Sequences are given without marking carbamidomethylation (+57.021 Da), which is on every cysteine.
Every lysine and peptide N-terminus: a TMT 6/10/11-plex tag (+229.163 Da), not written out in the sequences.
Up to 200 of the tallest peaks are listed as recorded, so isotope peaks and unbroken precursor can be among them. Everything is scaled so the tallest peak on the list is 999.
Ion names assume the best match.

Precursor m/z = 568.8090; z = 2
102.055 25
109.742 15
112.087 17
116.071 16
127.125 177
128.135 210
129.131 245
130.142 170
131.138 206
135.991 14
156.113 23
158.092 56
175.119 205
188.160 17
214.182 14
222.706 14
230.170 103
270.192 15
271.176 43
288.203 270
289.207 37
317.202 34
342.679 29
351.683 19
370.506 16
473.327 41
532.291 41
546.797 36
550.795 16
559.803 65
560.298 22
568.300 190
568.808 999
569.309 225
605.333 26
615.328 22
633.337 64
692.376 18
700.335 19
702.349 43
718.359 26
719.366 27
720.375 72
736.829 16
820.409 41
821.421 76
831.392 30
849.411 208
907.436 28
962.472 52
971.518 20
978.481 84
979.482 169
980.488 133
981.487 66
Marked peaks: y1 at 175.119, y2 at 288.203, y5 at 605.333, y6 at 719.366, y7 at 820.409, b1 at 317.202, b3 at 532.291, b4 at 633.337, b5 at 720.375, b6 at 849.411, y1-17 at 158.092, y2-18 at 270.192, y2-17 at 271.176, b4-18 at 615.328, b5-18 at 702.349, b6-18 at 831.392, a5 at 692.376, a6 at 821.421, prec-18^2 at 559.803, prec^2 at 568.808, imm. E at 102.055, imm. R-17 at 112.087, intact tag at 230.170, tag reporter at 127.125, tag reporter at 128.135, tag reporter at 129.131, tag reporter at 130.142, tag reporter at 131.138, y2+i at 289.207, prec^2+i at 569.309
Peptide call: STNTSELR (confidence 99%)
Modifications: only the fixed ones | Calculated mass: 1135.6036 Da | Mass error: -0.1 ppm | Share of listed intensity explained: 77% | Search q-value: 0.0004 | Measured neutral mass: 1135.603 Da | Stretches of unproven order: none

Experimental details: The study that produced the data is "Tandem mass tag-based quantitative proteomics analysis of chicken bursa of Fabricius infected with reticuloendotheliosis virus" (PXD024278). The sample material stems from Gallus gallus. Sample conditions: strain: specific-pathogen-free chicken; material: bursa of Fabricius; fraction: 5. The digestion used trypsin. The instrument in this experiment was Q Exactive Plus; ions were fragmented by HCD.